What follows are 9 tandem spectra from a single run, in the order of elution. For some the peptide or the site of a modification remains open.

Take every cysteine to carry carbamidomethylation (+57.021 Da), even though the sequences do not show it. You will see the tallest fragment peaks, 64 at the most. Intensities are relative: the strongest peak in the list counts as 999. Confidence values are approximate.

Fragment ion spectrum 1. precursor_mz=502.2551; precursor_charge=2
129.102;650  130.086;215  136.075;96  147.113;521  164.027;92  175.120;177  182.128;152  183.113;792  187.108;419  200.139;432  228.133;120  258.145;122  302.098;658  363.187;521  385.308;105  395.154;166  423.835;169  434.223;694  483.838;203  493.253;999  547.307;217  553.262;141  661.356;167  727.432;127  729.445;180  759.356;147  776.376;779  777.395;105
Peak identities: 147.113 -> y1 +K | 363.187 -> y3 +SE | 434.223 -> y4 +A | 547.307 -> y5 +L | 661.356 -> y6 +N | 776.376 -> y7 +D | 228.133 -> b2 +QV | 129.102 -> y1-H2O | 130.086 -> y1-NH3 | 258.145 -> y2-H2O | 759.356 -> y7-NH3 | 553.262 -> b5-NH3 | 200.139 -> a2 | 493.253 -> p-H2O²⁺
Best match: QVDNLASEK (prob. 99%)
Modifications: none | Monoisotopic mass: 1002.4982 Da | Backbone bonds with an ion: 6 of 8 | Stretches of unproven order: Q1-V2, S7-E8

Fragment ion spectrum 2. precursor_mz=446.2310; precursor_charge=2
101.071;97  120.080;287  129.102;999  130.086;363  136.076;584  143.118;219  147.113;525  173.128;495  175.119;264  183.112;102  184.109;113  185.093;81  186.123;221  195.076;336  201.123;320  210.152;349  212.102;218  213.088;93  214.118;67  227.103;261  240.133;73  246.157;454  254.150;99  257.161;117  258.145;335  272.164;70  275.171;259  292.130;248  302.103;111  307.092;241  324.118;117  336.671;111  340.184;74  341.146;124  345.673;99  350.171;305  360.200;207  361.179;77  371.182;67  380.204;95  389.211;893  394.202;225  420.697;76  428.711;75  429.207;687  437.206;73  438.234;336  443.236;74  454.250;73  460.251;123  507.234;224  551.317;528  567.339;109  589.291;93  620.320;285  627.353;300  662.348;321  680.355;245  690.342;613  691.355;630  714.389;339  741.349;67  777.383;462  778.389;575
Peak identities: 147.113 -> y1 +K | 275.171 -> y2 +Q | 438.234 -> y3 +Y | 551.317 -> y4 +L | 680.355 -> y5 +E | 389.211 -> y6²⁺ +P | 212.102 -> b2 +NP | 341.146 -> b3 +E | 129.102 -> y1-H2O | 130.086 -> y1-NH3 | 257.161 -> y2-H2O | 258.145 -> y2-NH3 | 662.348 -> y5-H2O | 380.204 -> y6-H2O²⁺ | 195.076 -> b2-NH3 | 324.118 -> b3-NH3 | 437.206 -> b4-NH3 | 184.109 -> a2 | 340.184 -> PEL internal | 101.071 -> immonium Q | 136.076 -> immonium Y
Best match: NPELYQK (prob. 99%)
Modifications: none | Monoisotopic mass: 890.4498 Da | Backbone bonds with an ion: 6 of 6 | Stretches of unproven order: none
Probably co-isolated: ISALM[Oxidation]GQR (2+, m/z 446.24): 175.119 -> y1 | 201.123 -> b2 | 360.200 -> y3 | 507.234 -> y4 | 620.320 -> y5 | 691.355 -> y6 | 778.389 -> y7

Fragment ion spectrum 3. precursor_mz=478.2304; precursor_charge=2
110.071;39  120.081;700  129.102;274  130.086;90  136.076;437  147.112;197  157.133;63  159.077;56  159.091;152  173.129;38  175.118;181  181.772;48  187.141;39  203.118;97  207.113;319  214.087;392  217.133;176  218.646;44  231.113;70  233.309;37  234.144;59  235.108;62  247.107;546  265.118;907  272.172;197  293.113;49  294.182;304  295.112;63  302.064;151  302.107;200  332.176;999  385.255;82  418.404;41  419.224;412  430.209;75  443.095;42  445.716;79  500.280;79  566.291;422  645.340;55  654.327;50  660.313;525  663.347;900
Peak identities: 147.112 -> y1 +K | 234.144 -> y2 +S | 419.224 -> y4 +GQ | 566.291 -> y5 +F | 663.347 -> y6 +P | 332.176 -> y6²⁺ | 293.113 -> b2 +EY | 129.102 -> y1-H2O | 130.086 -> y1-NH3 | 645.340 -> y6-H2O | 265.118 -> a2 | 430.209 -> PFGQ internal | 120.081 -> immonium F | 136.076 -> immonium Y
Best match: EYPFGQSK (prob. 99%)
Modifications: none | Monoisotopic mass: 954.4447 Da | Backbone bonds with an ion: 5 of 7 | Stretches of unproven order: E1-Y2, G5-Q6

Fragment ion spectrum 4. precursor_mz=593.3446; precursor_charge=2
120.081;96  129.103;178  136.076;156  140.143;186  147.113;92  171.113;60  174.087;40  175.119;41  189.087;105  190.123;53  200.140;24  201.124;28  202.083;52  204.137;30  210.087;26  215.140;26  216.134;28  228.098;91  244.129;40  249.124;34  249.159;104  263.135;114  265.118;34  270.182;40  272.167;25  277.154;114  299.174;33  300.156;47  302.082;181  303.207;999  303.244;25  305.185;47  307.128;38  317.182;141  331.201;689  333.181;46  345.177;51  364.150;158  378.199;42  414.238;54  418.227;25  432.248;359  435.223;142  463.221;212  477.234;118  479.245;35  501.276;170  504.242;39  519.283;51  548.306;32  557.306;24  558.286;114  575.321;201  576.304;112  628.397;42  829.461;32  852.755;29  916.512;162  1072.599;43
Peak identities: 147.113 -> y1 +K | 628.397 -> y6 | 916.512 -> y9 +SSN | 1072.599 -> y11 +GV | 171.113 -> b2 +IG | 270.182 -> b3 +V | 558.286 -> b6 +SSN | 129.103 -> y1-H2O
Best match: IGVSSNPVTALK (prob. 90%)
Modifications: none | Monoisotopic mass: 1184.6765 Da | Backbone bonds with an ion: 5 of 11 | Stretches of unproven order: S4-N6, P7-L11

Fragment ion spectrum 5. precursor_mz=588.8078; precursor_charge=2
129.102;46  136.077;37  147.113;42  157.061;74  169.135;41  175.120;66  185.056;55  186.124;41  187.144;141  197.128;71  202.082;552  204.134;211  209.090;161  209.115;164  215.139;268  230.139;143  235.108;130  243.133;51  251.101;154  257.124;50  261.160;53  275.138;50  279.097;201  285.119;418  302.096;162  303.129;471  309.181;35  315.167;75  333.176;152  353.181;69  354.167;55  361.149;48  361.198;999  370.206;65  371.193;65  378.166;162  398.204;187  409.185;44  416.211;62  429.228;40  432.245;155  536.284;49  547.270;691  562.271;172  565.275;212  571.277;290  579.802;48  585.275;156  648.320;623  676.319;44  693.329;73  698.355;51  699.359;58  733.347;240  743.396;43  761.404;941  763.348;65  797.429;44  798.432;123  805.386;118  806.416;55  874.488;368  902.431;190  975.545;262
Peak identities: 147.113 -> y1 +K | 204.134 -> y2 +G | 333.176 -> y3 +E | 432.245 -> y4 +V | 547.270 -> y5 +D | 648.320 -> y6 +T | 761.404 -> y7 +L | 874.488 -> y8 +L | 202.082 -> b2 +SN | 303.129 -> b3 +T | 416.211 -> b4 +L | 129.102 -> y1-H2O | 186.124 -> y2-H2O | 315.167 -> y3-H2O | 743.396 -> y7-H2O | 536.284 -> y10-H2O²⁺ | 185.056 -> b2-NH3 | 285.119 -> b3-H2O | 398.204 -> b4-H2O | 275.138 -> a3 | 579.802 -> p-H2O²⁺ | 187.144 -> TL-CO internal | 197.128 -> TL-H2O internal | 215.139 -> TL internal
Best match: SNTLLTDVEGK (prob. 99%)
Modifications: none | Monoisotopic mass: 1175.6034 Da | Backbone bonds with an ion: 9 of 10 | Stretches of unproven order: S1-N2

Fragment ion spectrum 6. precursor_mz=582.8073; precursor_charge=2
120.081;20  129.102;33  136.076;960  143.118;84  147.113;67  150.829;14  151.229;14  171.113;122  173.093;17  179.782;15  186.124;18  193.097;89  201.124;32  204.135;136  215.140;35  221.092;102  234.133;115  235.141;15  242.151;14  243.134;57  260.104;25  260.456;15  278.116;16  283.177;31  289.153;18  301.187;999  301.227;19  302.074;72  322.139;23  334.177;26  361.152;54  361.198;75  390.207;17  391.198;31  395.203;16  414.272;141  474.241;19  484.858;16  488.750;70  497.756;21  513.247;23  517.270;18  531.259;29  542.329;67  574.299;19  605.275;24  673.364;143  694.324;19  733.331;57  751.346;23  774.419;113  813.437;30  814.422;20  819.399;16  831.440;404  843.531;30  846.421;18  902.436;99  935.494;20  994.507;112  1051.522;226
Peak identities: 147.113 -> y1 +K | 204.135 -> y2 +G | 301.187 -> y3 +P | 414.272 -> y4 +L | 542.329 -> y5 +Q | 673.364 -> y6 +M | 774.419 -> y7 +T | 831.440 -> y8 +G | 994.507 -> y9 +Y | 497.756 -> y9²⁺ | 1051.522 -> y10 +G | 171.113 -> b2 +LG | 334.177 -> b3 +Y | 391.198 -> b4 +G | 751.346 -> b7 +TMQ | 129.102 -> y1-H2O | 186.124 -> y2-H2O | 283.177 -> y3-H2O | 813.437 -> y8-H2O | 814.422 -> y8-NH3 | 488.750 -> y9-H2O²⁺ | 474.241 -> b5-H2O | 605.275 -> b6-H2O | 733.331 -> b7-H2O | 846.421 -> b8-H2O | 143.118 -> a2 | 574.299 -> p-NH3²⁺ | 193.097 -> GY-CO internal | 221.092 -> GY internal | 242.151 -> QL internal | 260.104 -> MQ internal | 278.116 -> GYG internal | 322.139 -> YGT internal | 361.152 -> TMQ internal | 136.076 -> immonium Y
Best match: LGYGTMQLPGK (prob. 99%)
Modifications: none | Monoisotopic mass: 1163.6009 Da | Backbone bonds with an ion: 10 of 10 | Stretches of unproven order: none

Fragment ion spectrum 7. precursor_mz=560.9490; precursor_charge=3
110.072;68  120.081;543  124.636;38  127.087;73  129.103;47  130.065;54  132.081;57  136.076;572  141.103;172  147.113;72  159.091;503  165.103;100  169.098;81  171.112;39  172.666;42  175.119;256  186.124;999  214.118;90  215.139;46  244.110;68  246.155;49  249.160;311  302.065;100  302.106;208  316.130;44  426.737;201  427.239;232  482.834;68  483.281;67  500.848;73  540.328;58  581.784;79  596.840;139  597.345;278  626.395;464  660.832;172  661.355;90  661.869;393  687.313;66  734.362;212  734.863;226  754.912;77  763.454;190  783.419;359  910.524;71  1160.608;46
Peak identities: 175.119 -> y1 +R | 246.155 -> y2 +A | 626.395 -> y6 | 763.454 -> y7 +H | 910.524 -> y8 +F | 1160.608 -> y10 +SY | 660.832 -> y11²⁺ +C | 734.362 -> y12²⁺ +F | 214.118 -> b2 +NV | 186.124 -> a2 | 110.072 -> immonium H | 120.081 -> immonium F | 136.076 -> immonium Y | 734.863 -> y12²⁺+i
Best match: NVFCSYFHGPILAR (prob. 99%)
Modifications: only the fixed ones | Monoisotopic mass: 1679.8242 Da | Backbone bonds with an ion: 8 of 13 | Stretches of unproven order: N1-V2, S5-Y6, G9-L12

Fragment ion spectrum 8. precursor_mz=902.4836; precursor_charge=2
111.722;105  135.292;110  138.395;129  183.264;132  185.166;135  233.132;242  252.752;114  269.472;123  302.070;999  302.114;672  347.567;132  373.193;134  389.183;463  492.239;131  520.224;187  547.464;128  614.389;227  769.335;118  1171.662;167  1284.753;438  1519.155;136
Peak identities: 614.389 -> y6 | 1171.662 -> y11 | 1284.753 -> y12 +L | 373.193 -> b3 +MIQ | 520.224 -> b4 +M[Oxidation]
Best match: MIQM[Oxidation]LEESVLPIASVK (prob. 50%); or M[Oxidation]IQMLEESVLPIASVK (prob. 35%)
The site of the modification is ambiguous.

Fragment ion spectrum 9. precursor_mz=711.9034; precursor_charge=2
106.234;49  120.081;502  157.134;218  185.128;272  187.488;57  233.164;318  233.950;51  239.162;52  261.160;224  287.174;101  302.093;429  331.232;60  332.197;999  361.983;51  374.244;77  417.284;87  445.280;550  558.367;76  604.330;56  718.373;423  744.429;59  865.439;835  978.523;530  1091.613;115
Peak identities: 331.232 -> y3 +LAK | 604.330 -> y6 +TGD | 718.373 -> y8 +GG | 865.439 -> y9 +F | 978.523 -> y10 +I | 1091.613 -> y11 +I | 185.128 -> b2 +AL | 332.197 -> b3 +F | 445.280 -> b4 +I | 558.367 -> b5 +I | 157.134 -> a2 | 417.284 -> a4 | 233.164 -> LF-CO internal | 261.160 -> LF internal | 374.244 -> LFI internal | 120.081 -> immonium F
Best match: ALFIIFGGTGDLAK (prob. 99%)
Modifications: none | Monoisotopic mass: 1421.7919 Da | Backbone bonds with an ion: 7 of 13 | Stretches of unproven order: A1-L2, T9-D11, L12-K14

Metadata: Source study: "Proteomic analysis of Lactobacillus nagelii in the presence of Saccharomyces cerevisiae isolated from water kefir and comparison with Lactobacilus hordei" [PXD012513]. Sample conditions: organism: Liquorilactobacillus hordei; strain: TMW 1.1822; material: whole culture cells; treatment: none (single culture); time: 10 hour; medium: water kefir medium. Digestion enzyme: trypsin. Spectra from Q Exactive HF, fragmentation method HCD.